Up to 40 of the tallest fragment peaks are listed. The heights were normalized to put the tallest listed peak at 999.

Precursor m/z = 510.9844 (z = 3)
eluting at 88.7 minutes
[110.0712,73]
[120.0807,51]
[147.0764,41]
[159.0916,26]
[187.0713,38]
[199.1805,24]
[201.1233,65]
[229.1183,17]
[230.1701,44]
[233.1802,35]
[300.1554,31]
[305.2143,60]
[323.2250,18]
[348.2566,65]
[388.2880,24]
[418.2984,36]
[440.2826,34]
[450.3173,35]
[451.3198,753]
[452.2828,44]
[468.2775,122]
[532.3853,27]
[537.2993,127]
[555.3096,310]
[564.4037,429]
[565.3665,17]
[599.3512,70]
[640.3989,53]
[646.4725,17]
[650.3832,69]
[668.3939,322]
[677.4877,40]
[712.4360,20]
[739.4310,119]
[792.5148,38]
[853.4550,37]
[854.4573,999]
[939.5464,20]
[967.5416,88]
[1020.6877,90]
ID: [TMTpro]-YSLADLLK[TMTpro] - 99%
Modified residues: a TMTpro tag on the N-terminus and a TMTpro tag on K8
Molecular formula: C59[13C]14H121N11[15N]4O19
Precursor error: -0.0 ppm
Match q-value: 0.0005
Organism: Rattus norvegicus
Observed mass: 1529.931 Da
Residues the ladder does not order: none
Peak labels:
int. AD 187.0713
int. SL 201.1233
int. DL 229.1183
int. LAD 300.1554
cleaved tag 305.2143
a1 440.2826
y1 451.3198
b1 468.2775
b2-H2O 537.2993
b2 555.3096
y2 564.4037
a3 640.3989
b3-H2O 650.3832
b3 668.3939
y3 677.4877
b4 739.4310
y4 792.5148
b5 854.4573
a6 939.5464
b6 967.5416

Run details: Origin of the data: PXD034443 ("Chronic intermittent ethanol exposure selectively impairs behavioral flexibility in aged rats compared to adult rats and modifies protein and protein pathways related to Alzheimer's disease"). This sample is of Rattus norvegicus origin. Experimental condition: material: hippocampus; time: aged (70 weeks old at start); tmt mix: ethanol gavage and water gavage rats; fraction: 5. For digestion, trypsin was used. Spectrometer: Q Exactive HF.